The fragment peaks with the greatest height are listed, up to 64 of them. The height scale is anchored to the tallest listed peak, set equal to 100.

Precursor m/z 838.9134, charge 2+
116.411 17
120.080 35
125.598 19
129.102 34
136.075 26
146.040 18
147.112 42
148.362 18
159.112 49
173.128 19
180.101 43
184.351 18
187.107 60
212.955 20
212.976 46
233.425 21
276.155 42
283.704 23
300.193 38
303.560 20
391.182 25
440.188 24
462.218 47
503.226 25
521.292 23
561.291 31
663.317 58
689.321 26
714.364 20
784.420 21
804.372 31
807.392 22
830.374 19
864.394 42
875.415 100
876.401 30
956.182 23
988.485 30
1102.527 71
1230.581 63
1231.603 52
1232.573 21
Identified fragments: 147.112: y1 +K, 276.155: y2 +E, 391.182: y3 +D, 462.218: y4 +A, 561.291: y5 +V, 804.372: y7 +NE, 875.415: y8 +A, 988.485: y9 +I, 1102.527: y10 +N, 1230.581: y12 +GA, 187.107: b2 +SV, 300.193: b3 +L, 689.321: b7, 129.102: y1-H2O, 159.112: a2
Matches:
* SVLM[+15.9949]GANIANEVADEK (99%)
PTMs: oxidation on M4
Calculated monoisotopic mass: 1675.8087 Da
Precursor mass error: +2.1 ppm
Intensity explained: 49%
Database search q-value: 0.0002

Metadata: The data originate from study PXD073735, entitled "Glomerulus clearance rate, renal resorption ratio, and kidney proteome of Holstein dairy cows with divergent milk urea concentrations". This sample is of Bos taurus origin. Sample details: strain: German Holstein; material: kidney cortex and medulla; medium: total mixed ration, 15% crude protein. Digest: trypsin. Measured on Q Exactive HF.